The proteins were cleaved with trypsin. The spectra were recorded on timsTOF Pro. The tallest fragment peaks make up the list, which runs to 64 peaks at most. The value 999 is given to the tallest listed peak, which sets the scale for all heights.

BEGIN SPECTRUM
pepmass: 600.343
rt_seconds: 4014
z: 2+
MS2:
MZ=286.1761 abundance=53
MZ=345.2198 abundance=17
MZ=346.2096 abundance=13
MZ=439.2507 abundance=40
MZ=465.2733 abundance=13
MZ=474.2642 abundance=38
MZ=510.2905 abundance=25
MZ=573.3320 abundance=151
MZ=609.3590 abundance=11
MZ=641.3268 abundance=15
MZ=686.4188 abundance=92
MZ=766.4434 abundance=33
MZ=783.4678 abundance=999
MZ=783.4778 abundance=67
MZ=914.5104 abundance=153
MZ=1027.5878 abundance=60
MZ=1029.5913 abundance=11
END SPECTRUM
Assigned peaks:
286.18  b3
345.22  y3
439.25  internal-PIVE
474.26  y4
510.29  internal-PIVEA
573.33  y5
609.36  internal-PIVEAV
686.42  y6
766.44  y7-NH3
783.47  y7
914.51  y8
1027.59  y9
Leading candidate: TALMPIVEAVR
Confidence: 99%
Lower-ranked matches: none in contention
Modifications: none
Explained intensity: 93%
Bond coverage: 7 of 10